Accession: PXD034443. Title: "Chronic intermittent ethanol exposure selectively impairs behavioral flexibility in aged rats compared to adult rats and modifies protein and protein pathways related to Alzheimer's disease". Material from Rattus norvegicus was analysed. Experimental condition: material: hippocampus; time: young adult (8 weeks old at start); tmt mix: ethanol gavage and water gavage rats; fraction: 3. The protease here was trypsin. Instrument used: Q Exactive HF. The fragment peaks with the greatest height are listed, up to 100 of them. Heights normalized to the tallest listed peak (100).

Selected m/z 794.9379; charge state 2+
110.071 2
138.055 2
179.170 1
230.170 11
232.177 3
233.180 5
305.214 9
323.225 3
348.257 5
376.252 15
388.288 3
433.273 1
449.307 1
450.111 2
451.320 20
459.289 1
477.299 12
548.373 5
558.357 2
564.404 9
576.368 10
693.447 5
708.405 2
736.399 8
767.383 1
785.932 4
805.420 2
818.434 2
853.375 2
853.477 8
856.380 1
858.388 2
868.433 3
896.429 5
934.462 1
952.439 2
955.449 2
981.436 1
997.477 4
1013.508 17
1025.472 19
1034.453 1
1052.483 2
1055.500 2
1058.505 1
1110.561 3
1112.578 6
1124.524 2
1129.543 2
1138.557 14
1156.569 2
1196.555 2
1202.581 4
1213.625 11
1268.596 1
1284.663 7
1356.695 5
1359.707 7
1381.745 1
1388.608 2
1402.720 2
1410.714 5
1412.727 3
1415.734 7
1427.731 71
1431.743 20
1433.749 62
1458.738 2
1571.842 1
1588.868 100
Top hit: (+304.21)-ATVC(+57.02)C(+57.02)ELK(+304.21)
ID confidence: 99%
Not ruled out: none
PTMs: a TMTpro tag on the N-terminus, carbamidomethylation on C4, carbamidomethylation on C5 and a TMTpro tag on K8; Molecular formula: C55[13C]14H119N13[15N]4O20S2; Precursor error: +0.2 ppm; Intensity explained: 54%; Bonds covered: 7 of 7; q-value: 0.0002; Protein: Elongator complex protein 6 (Elp6, B2RYG8); Residues whose order the peaks leave open: none
What each peak is: 305.214 tag ion, 348.257 a1, 376.252 b1, 449.307 a2, 450.111 int. C(+57.02)C(+57.02)E, 451.320 y1, 459.289 b2-H2O, 477.299 b2, 548.373 a3, 558.357 b3-H2O, 564.404 y2, 576.368 b3, 693.447 y3, 708.405 a4, 736.399 b4, 785.932 p-H2O²⁺, 853.477 y4, 868.433 a5, 896.429 b5, 997.477 a6, 1013.508 y5, 1025.472 b6, 1110.561 a7, 1112.578 y6, 1138.557 b7, 1213.625 y7, 1588.868 p